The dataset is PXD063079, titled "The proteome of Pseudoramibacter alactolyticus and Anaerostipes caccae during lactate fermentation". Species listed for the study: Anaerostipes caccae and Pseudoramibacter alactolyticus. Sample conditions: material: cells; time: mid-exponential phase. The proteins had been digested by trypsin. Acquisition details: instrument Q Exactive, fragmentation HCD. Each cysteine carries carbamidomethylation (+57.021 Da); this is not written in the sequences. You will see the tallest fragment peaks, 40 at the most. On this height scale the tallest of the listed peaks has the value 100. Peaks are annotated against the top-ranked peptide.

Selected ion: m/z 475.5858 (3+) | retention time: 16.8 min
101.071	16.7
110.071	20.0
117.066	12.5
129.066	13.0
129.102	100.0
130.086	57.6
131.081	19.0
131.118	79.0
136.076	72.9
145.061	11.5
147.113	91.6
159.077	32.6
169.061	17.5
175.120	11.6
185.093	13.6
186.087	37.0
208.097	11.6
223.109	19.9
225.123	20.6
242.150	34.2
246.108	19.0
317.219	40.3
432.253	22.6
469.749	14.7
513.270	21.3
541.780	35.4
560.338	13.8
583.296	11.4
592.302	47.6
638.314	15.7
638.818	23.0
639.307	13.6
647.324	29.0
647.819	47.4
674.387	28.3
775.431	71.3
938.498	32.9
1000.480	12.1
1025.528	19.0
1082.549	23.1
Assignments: 129.102 (y1-H2O) | 147.113 (y1) | 136.076 (imm Y) | 775.431 (y7) | 130.086 (y1-NH3) | 592.302 (y11 2+) | 647.819 (y12-NH3 2+) | 317.219 (y3) | 541.780 (y10 2+) | 242.150 (b2) | 938.498 (y8) | 159.077 (internal-TG) | 647.324 (y12-H2O 2+) | 674.387 (y6) | 1082.549 (y10) | 513.270 (y9 2+) | 225.123 (b2-NH3) | 246.108 (internal-TGS) | 1025.528 (y9) | 131.081 (internal-TG-CO) | 101.071 (imm Q) | 469.749 (y8 2+) | 560.338 (y5) | 117.066 (internal-GS-CO) | 145.061 (internal-GS) | 583.296 (y11-H2O 2+)
Proposed peptides: {"IQTGSYTNKDGIK": "99%"}
Modified residues: none
Elemental formula: C61H101N17O22
Calculated mass: 1423.7307 Da
Explained intensity: 75%
Bond coverage: 9 of 12
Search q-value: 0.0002
From protein: Single-stranded DNA-binding protein (ANACAC_02159, B0MFR0)
Location: 77-89
Protein's organism: Anaerostipes caccae
Measured neutral mass: 1423.736 Da